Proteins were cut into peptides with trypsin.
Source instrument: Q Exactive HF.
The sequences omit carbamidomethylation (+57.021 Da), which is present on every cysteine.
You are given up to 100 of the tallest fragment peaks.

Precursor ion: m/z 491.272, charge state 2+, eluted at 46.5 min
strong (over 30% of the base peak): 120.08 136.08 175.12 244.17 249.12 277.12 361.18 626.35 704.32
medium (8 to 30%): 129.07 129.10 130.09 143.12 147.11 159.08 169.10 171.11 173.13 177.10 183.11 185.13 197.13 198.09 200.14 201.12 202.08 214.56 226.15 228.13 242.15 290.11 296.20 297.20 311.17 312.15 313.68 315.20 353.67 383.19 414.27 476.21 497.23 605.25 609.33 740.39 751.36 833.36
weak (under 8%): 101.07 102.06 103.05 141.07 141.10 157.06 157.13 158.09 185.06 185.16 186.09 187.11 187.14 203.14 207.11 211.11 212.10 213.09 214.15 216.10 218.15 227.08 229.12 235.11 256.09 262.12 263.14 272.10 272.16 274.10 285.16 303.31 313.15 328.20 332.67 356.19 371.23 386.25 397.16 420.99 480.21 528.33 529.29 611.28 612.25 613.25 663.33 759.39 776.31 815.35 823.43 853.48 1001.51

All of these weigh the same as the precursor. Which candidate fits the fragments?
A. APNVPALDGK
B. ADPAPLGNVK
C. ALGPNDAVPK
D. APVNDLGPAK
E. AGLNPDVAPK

Candidate E.

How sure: 0.99
Assignments: 147.11 y1 +K, 244.17 y2 +P, 315.20 y3 +A, 414.27 y4 +V, 529.29 y5 +D, 626.35 y6 +P, 313.68 y6^2, 740.39 y7 +N, 853.48 y8 +L, 129.07 b2 +AG, 242.15 b3 +L, 356.19 b4 +N, 129.10 y1-H2O, 130.09 y1-NH3, 226.15 y2-H2O, 101.07 a2, 214.15 a3, 328.20 a4, 285.16 internal-GLN, 312.15 internal-PDV, 383.19 internal-PDVA